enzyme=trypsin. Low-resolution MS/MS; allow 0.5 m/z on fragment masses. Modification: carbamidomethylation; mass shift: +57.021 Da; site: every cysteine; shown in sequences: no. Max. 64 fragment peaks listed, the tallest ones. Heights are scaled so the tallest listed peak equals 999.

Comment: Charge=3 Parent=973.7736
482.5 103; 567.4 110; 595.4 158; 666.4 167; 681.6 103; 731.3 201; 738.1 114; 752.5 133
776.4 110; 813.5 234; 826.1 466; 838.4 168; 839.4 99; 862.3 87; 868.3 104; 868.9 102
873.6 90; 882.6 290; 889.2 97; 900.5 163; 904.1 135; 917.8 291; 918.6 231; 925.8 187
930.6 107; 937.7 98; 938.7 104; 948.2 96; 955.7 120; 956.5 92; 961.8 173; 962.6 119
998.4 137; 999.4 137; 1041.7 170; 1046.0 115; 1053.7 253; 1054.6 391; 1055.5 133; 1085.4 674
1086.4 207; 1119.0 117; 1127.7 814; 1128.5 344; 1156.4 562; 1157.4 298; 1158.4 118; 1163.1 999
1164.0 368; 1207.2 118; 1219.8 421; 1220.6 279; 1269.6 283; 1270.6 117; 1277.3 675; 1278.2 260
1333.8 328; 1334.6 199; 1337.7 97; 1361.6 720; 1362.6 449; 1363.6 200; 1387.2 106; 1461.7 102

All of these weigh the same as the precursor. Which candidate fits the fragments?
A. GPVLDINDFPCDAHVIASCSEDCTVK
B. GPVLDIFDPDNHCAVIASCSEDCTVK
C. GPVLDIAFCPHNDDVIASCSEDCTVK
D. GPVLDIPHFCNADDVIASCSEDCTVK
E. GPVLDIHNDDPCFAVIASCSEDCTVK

It is C, GPVLDIAFCPHNDDVIASCSEDCTVK. In terms of matched b and y ions, the counts are 20 for A, 22 for B, 25 for C, 21 for D and 21 for E.

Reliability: confident
Peak labels: y7 = 838.4 | y8 = 998.4 | y9 = 1085.4 | y10 = 1156.4 | y11 = 1269.6 | y16++ = 925.8 | y19++ = 1127.7 | y20++ = 1163.1 | y21++ = 1219.8 | y22++ = 1277.3 | y23++ = 1333.8 | b5 = 482.5 | b6 = 595.4 | b7 = 666.4 | b8 = 813.5 | b14++ = 776.4 | b15++ = 826.1 | b16++ = 882.6 | b17++ = 917.8 | b18++ = 961.8 | b19++ = 1041.7 | b22++ = 1207.2 | b24++ = 1337.7 | b25++ = 1387.2 | b16-H2O++ = 873.6 | a6 = 567.4 | y7 M+1 = 839.4 | y9 M+1 = 1086.4 | y10 M+1 = 1157.4 | y11 M+1 = 1270.6